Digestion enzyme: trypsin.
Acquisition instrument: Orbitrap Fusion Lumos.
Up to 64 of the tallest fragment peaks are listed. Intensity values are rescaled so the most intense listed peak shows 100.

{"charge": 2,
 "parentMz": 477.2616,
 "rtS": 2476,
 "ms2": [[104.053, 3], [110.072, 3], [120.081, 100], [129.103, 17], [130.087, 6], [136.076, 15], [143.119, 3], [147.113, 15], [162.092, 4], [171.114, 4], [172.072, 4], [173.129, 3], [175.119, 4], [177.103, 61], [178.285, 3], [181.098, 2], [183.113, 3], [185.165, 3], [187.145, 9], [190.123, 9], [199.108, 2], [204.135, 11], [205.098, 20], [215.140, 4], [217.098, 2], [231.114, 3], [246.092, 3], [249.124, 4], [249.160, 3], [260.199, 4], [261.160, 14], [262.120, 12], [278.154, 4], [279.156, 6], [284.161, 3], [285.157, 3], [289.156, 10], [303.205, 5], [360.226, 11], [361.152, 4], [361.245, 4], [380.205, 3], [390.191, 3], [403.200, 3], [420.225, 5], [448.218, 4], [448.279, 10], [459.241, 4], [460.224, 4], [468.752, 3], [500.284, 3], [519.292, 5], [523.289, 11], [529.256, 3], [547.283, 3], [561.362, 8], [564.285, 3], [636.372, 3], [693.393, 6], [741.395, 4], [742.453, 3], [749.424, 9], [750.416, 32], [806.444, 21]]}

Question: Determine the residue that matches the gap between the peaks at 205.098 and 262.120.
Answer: Gap of 57.022 observed, consistent with residue mass 57.021 for glycine (G).

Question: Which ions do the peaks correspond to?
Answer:
m/z 147.113: y1
m/z 260.199: y2
m/z 361.245: y3
m/z 448.279: y4
m/z 561.362: y5
m/z 749.424: y7
m/z 806.444: y8
m/z 205.098: b2
m/z 262.120: b3
m/z 129.103: y1-H2O
m/z 130.087: y1-NH3
m/z 177.103: a2
m/z 468.752: precursor-NH3++
m/z 187.145: internal-TL-CO
m/z 215.140: internal-TL
m/z 246.092: internal-GGM
m/z 104.053: Imm-M
m/z 120.081: Imm-F

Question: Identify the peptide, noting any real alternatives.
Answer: FGGMISTLK
Est. probability: 99%
Not ruled out: nothing close
Apparently also in the isolation window: GFGGIYGVGK/2 at m/z 477.76, with y2 204.135, y3 303.205, y4 360.226, y5 523.289, y6 636.372, y7 693.393, y8 750.416